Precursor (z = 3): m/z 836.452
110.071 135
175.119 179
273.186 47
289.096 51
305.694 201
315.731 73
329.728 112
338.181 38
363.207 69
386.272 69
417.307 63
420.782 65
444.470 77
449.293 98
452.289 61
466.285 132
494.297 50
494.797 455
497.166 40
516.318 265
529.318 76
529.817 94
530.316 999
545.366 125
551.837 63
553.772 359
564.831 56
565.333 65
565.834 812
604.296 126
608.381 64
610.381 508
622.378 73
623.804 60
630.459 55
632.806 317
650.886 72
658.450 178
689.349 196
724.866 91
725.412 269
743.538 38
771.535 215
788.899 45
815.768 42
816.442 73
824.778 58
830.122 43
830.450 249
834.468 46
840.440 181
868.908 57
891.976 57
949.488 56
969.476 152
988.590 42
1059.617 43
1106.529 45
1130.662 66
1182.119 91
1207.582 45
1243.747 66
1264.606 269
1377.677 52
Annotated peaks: 175.119 is y1 +R, 338.181 is y2 +Y, 610.381 is y3 +K(+144.10), 305.694 is y3 2+, 725.412 is y4 +D, 363.207 is y4 2+, 840.440 is y5 +D, 969.476 is y6 +E, 1106.529 is y7 +H, 553.772 is y7 2+, 1207.582 is y8 +T, 604.296 is y8 2+, 1264.606 is y9 +G, 632.806 is y9 2+, 689.349 is y10 2+ +I, 724.866 is y11 2+ +A, 788.899 is y13 2+ +GA, 868.908 is y14 2+ +C(+57.02), 417.307 is b1 +(+144.10)-K(+144.10), 545.366 is b2 +Q, 273.186 is b2 2+, 658.450 is b3 +L, 329.728 is b3 2+, 771.535 is b4 +L, 386.272 is b4 2+, 466.285 is b5 2+ +C(+57.02), 988.590 is b6 +G, 494.797 is b6 2+, 1059.617 is b7 +A, 530.316 is b7 2+, 1130.662 is b8 +A, 565.834 is b8 2+, 1243.747 is b9 +I, 622.378 is b9 2+, 650.886 is b10 2+ +G, 834.468 is b13 2+ +THE, 891.976 is b14 2+ +D, 949.488 is b15 2+ +D, 623.804 is y9-H2O 2+, 630.459 is a3, 743.538 is a4, 830.450 is prec-H2O 3+, 289.096 is internal C(+57.02)GA, 497.166 is internal HEDD, 110.071 is immonium H
Sequence: (+144.10)-K(+144.10)QLLC(+57.02)GAAIGTHEDDK(+144.10)YR
Posterior probability: 99%
Mods: an iTRAQ 4-plex tag on the N-terminus, an iTRAQ 4-plex tag on K1, carbamidomethylation on C5 and an iTRAQ 4-plex tag on K16
Formula: C100[13C]9H179N30[15N]3O32S
Calculated monoisotopic mass: 2506.3328 Da
Bond coverage: 17 of 17
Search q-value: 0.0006
Observed mass: 2506.334 Da

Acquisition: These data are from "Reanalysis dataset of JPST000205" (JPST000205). organism=Homo sapiens. Protein digestion was performed with trypsin. What were the spectra measured on? LTQ Orbitrap Velos.